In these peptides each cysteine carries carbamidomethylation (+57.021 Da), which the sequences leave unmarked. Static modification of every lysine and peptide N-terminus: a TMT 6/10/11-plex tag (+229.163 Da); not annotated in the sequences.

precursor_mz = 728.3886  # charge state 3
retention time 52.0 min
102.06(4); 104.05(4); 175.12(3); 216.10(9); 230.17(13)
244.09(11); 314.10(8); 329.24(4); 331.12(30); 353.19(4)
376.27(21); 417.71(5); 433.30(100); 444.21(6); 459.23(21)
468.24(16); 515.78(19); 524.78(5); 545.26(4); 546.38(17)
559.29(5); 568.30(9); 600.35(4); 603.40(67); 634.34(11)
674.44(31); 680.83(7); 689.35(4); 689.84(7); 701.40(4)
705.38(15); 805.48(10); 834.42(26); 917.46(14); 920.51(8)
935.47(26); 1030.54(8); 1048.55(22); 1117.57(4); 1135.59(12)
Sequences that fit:
1. VSSMAETLSQDMAGLGK	confident
Mods: only the fixed ones; Chemical formula: C86[13C]8H161N21[15N]2O31S2; Monoisotopic mass: 2182.1379 Da; Error: +2.8 ppm; Matched intensity: 85%; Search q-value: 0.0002; Observed mass: 2182.144 Da; Order taken from the database: S2-M4
Explained peaks: {"102.06": "imm(E)", "104.05": "imm(M)", "216.10": "int. SQ", "230.17": "whole tag", "244.09": "int. QD", "329.24": "b1", "331.12": "int. SQD", "376.27": "y1", "433.30": "y2", "444.21": "int. LSQD", "515.78": "y8-H2O 2+", "546.38": "y3", "559.29": "y9-H2O 2+", "568.30": "y9 2+", "603.40": "y4", "634.34": "b4", "674.44": "y5", "705.38": "b5", "805.48": "y6", "834.42": "b6", "917.46": "b7-H2O", "920.51": "y7", "935.47": "b7", "1030.54": "b8-H2O", "1048.55": "b8", "1117.57": "b9-H2O", "1135.59": "b9"}

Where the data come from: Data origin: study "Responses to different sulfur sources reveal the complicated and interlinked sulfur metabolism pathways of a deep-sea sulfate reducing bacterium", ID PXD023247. In terms of species, the sample is from Oceanidesulfovibrio marinus. Conditions of this sample: run type: fraction series; strain: CS1; material: cells. Proteins were subjected to digestion with trypsin. The mass spectrometer used was Q Exactive Plus, with HCD as the fragmentation method.